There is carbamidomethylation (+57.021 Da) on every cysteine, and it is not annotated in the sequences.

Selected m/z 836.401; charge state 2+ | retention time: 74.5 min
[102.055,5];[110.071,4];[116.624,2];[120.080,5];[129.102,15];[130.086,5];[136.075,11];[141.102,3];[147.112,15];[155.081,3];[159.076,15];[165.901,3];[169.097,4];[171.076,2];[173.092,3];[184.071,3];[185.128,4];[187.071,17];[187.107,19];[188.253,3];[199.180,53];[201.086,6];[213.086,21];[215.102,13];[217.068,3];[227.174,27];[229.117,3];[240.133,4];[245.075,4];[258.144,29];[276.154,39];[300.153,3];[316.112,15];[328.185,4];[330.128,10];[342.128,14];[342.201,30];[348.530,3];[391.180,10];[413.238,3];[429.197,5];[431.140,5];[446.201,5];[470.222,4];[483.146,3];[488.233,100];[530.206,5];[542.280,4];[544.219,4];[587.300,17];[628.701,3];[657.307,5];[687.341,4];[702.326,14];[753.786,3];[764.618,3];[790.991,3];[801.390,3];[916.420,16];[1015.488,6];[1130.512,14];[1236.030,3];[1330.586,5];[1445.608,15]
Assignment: LLDAEDVDVDVPDEK (near certain, 99%)
Formula: C71H114N16O30 | Monoisotopic mass: 1670.7887 Da | Bond coverage: 13 of 14 | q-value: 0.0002 | Protein match: Calponin-homology (CH) domain-containing protein (Bm7639, A0A4E9FH07) | Protein positions: 429-443 | Protein's organism: Brugia malayi | Precursor neutral mass: 1670.787 Da
Identified fragments: imm. E at 102.055; y1-H2O at 129.102; y1-NH3 at 130.086; y1 at 147.112; int(DA-CO) at 159.076; int(AE-CO) at 173.092; int(DA) at 187.071; int(DV-CO) at 187.107; a2 at 199.180; int(AE) at 201.086; int(PD) at 213.086; int(DV) at 215.102; b2 at 227.174; int(LD) at 229.117; int(ED) at 245.075; y2-H2O at 258.144; y2 at 276.154; int(LDA) at 300.153; int(DAE) at 316.112; int(DVD) at 330.128; int(PDE) at 342.128; b3 at 342.201; y3 at 391.180; b4 at 413.238; int(LDAE) at 429.197; int(DAED) at 431.140; y4-H2O at 470.222; y4 at 488.233; b5 at 542.280; y5 at 587.300; b6 at 657.307; y6 at 702.326; y7 at 801.390; y8 at 916.420; y9 at 1015.488; y10 at 1130.512; y12 at 1330.586; y13 at 1445.608

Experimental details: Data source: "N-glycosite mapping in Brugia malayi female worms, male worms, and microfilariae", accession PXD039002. The sample originates from Brugia malayi. Conditions of this sample: material: whole worms; time: adult female; treatment: PNGase F deglycosylation in 18O water; extract: total tryptic peptides (no enrichment). The proteins were cleaved with trypsin. Acquisition: HCD on Q Exactive.